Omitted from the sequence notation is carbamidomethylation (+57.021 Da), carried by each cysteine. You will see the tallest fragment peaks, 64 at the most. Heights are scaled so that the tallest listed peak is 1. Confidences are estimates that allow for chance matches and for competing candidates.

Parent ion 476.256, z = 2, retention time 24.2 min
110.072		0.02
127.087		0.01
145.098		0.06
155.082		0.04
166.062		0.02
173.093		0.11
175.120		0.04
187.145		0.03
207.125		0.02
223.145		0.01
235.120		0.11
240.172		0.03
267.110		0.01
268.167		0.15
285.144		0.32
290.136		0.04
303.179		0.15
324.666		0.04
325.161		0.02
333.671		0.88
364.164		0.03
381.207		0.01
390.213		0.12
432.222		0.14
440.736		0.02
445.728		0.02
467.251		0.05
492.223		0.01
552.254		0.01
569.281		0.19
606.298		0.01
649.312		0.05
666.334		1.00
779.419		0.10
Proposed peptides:
* ATLPHEQR	99%
Modifications: none
Elemental formula: C40H66N14O13
Bonds covered: 7 of 7
Labelled peaks:
110.072		0.02 imm. H
127.087		0.01 unassigned
145.098		0.06 a(2)
155.082		0.04 b(2)-H2O
166.062		0.02 unassigned
173.093		0.11 b(2)
175.120		0.04 y(1)
187.145		0.03 unassigned
207.125		0.02 int. PH-CO
223.145		0.01 unassigned
235.120		0.11 int. PH
240.172		0.03 unassigned
267.110		0.01 int. HE
268.167		0.15 b(3)-H2O
285.144		0.32 y(4) 2+
290.136		0.04 unassigned
303.179		0.15 y(2)
324.666		0.04 y(5)-H2O 2+
325.161		0.02 y(5)-NH3 2+
333.671		0.88 y(5) 2+
364.164		0.03 int. PHE
381.207		0.01 y(6)-H2O 2+
390.213		0.12 y(6) 2+
432.222		0.14 y(3)
440.736		0.02 y(7) 2+
445.728		0.02 unassigned
467.251		0.05 prec-H2O 2+
492.223		0.01 int. PHEQ
552.254		0.01 y(4)-NH3
569.281		0.19 y(4)
606.298		0.01 unassigned
649.312		0.05 y(5)-NH3
666.334		1.00 y(5)
779.419		0.10 y(6)

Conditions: This one is from Homo sapiens. Tandem mass spectra were obtained by HCD.